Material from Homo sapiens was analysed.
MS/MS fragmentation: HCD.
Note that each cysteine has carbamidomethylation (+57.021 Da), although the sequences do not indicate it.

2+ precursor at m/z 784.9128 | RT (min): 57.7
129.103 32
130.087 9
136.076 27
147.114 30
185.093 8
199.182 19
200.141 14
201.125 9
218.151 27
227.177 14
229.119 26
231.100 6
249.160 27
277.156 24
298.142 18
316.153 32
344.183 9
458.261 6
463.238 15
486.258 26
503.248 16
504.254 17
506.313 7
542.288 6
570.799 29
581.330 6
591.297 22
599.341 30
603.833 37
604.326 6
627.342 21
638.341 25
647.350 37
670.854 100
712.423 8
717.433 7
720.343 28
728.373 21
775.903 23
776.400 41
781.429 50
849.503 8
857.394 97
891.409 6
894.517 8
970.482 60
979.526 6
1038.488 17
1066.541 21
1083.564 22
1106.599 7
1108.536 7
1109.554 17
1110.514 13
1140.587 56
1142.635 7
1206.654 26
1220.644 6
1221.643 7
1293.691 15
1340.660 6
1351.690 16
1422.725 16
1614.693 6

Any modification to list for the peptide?
No, none.

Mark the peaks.
- y1 +K, 147.11
- y2 +A, 218.15
- y4 +NM, 463.24
- y5 +Q, 591.30
- y6 +E, 720.34
- y7 +H, 857.39
- y8 +L, 970.48
- y9 +L, 1083.56
- y9 2+, 542.29
- y10 +G, 1140.59
- y10 2+, 570.80
- y11 2+ +L, 627.34
- y12 2+ +S, 670.85
- y13 2+ +D, 728.37
- b2 +ID, 229.12
- b3 +S, 316.15
- b5 +LG, 486.26
- b6 +L, 599.34
- b7 +L, 712.42
- b8 +H, 849.50
- b10 +EQ, 1106.60
- b11 +N, 1220.64
- b12 +M, 1351.69
- b13 +A, 1422.73
- y1-H2O, 129.10
- y1-NH3, 130.09
- y2-H2O, 200.14
- y9-NH3, 1066.54
- b3-H2O, 298.14
- b6-H2O, 581.33
- a2, 201.13
- a5, 458.26
- parent-H2O 2+, 775.90
- parent-NH3 2+, 776.40
- int. LL-CO, 199.18
- int. LL, 227.18
- b11 isotope, 1221.64

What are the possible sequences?
IDSLGLLHEQNMAK
ID confidence: almost certain, 99%
Next best: nothing close